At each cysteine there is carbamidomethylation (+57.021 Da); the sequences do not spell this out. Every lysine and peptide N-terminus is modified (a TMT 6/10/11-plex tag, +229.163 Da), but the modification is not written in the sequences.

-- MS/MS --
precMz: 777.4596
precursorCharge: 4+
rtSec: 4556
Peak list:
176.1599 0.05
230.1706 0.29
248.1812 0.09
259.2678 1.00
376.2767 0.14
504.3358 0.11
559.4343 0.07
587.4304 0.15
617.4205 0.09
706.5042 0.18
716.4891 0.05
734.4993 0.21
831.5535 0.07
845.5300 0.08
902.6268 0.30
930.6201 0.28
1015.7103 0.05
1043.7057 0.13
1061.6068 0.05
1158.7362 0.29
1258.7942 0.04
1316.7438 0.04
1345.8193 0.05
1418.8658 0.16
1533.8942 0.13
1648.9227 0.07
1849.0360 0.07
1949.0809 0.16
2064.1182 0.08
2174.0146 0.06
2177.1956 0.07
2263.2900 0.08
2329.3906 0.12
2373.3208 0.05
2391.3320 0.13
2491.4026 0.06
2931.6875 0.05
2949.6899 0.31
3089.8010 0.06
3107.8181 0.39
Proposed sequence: KFPVLNTSIDDKTDEVIQK
Estimated confidence: very high
Mods: only the fixed ones | Elemental formula: C129[13C]16H240N28[15N]4O41 | Precursor error: -0.1 ppm | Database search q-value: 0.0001 | Organism: Bacillus subtilis | Neutral mass: 3105.809 Da | Stretches of unproven order: N6-T7, T13-D14
Fragment annotation:
- cleaved tag, 230.1706
- y1, 376.2767
- y2, 504.3358
- a1, 559.4343
- b1, 587.4304
- y3, 617.4205
- a2, 706.5042
- y4, 716.4891
- b2, 734.4993
- b3, 831.5535
- y5, 845.5300
- a4, 902.6268
- b4, 930.6201
- a5, 1015.7103
- b5, 1043.7057
- y7, 1061.6068
- b7, 1258.7942
- b8, 1345.8193
- y8, 1418.8658
- y9, 1533.8942
- y10, 1648.9227
- y12, 1849.0360
- y14, 2064.1182
- y15, 2177.1956
- y17, 2373.3208
- b15, 2391.3320

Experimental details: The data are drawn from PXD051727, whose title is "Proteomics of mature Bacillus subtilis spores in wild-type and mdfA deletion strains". The sample was taken from Bacillus subtilis PY79. Sample details: strain: PY79; material: mature spores; extract: high pH reversed-phase peptide fraction; fraction: 6. The digesting enzyme was trypsin. Source instrument: Orbitrap Fusion.